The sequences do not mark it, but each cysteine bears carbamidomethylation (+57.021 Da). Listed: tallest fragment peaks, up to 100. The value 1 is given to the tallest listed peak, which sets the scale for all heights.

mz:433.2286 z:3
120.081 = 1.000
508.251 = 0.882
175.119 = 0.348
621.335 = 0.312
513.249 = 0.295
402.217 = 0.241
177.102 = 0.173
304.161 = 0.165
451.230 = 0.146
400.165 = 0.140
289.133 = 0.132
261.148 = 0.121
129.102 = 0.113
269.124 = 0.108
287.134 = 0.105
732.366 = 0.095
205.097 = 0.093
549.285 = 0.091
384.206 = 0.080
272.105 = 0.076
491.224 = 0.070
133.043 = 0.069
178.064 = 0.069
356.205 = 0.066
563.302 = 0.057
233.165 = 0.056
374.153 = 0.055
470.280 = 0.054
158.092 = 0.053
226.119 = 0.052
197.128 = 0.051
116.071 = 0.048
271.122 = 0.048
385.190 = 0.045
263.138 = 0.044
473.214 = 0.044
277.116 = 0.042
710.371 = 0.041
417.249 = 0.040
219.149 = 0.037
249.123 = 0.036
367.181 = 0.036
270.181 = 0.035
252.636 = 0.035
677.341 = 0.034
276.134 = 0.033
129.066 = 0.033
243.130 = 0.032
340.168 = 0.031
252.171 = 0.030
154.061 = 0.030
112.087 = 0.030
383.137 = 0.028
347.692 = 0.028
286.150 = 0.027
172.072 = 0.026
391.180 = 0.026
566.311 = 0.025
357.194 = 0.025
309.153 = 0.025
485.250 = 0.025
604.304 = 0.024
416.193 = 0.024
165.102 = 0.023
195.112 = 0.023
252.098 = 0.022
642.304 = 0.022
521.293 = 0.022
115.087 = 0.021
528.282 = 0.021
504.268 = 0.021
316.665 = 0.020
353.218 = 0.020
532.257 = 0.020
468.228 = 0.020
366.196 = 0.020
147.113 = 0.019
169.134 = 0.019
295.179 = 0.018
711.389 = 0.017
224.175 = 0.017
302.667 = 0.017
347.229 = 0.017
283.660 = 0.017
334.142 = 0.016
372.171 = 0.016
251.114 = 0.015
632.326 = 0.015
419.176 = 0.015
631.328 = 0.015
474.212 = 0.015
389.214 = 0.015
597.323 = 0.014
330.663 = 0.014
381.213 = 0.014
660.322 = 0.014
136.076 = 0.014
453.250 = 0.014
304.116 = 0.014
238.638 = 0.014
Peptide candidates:
#1 CKLFQLGFER [very strong, 99%]
Mods: only the fixed ones
Elemental formula: C59H92N16O15S
Share of listed intensity explained: 65%
Cleavages seen: 8 of 9
Ions assigned: 112.09 [immonium R-NH3], 120.08 [immonium F], 133.04 [a1], 158.09 [y1-NH3], 175.12 [y1], 177.10 [internal-GF-CO], 205.10 [internal-GF], 226.12 [y3²⁺], 249.12 [internal-FE-CO], 271.12 [b2-H2O], 272.11 [b2-NH3], 276.13 [internal-FQ], 277.12 [internal-FE], 286.15 [y2-H2O], 287.13 [y2-NH3], 289.13 [b2], 304.16 [y2], 330.66 [b5-NH3²⁺], 334.14 [internal-GFE], 366.20 [y6-H2O²⁺], 384.21 [b3-H2O], 385.19 [b3-NH3], 402.22 [b3], 451.23 [y3], 491.22 [y4-NH3], 508.25 [y4], 521.29 [a4], 532.26 [b4-NH3], 549.29 [b4], 604.30 [y5-NH3], 621.34 [y5], 660.32 [b5-NH3], 677.34 [b5], 732.37 [y6-NH3]

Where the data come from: Sample details: run type: standard. Fragmentation was done with HCD. The sample consists of synthetic peptides.